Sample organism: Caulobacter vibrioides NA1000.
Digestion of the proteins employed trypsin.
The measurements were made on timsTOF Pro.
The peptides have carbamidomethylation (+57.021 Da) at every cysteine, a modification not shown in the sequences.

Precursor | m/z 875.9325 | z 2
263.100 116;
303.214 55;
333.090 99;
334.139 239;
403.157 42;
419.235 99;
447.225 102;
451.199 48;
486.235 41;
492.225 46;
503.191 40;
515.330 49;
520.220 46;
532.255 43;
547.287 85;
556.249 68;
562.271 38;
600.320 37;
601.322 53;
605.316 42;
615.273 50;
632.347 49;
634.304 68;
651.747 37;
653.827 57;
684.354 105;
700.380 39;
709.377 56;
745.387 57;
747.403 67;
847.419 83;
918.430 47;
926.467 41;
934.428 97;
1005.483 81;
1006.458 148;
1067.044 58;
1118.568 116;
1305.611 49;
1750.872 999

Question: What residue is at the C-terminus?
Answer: Lysine, K.

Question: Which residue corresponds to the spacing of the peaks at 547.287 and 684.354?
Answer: Difference 137.067, in line with histidine (H) (residue mass 137.059).

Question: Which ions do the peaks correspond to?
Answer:
y2+ +RK	303.21
y4+ +DE	547.29
y5+ +H	684.35
y6+ +Y	847.42
y7+ +S	934.43
y8+ +A	1005.48
y9+ +L	1118.57
y11++ +LW	709.38
b2+ +FD	263.10
b3+ +A	334.14
b4+ +L	447.23
prec+	1750.87
int DALW	486.24
int SYHD	503.19

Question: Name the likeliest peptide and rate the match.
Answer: FDALWLASYHDERK
Estimated probability: 99%

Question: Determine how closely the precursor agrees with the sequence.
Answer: The error is +1.7 ppm relative to the theoretical m/z of 875.9310.

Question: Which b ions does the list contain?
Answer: b2, b3 and b4.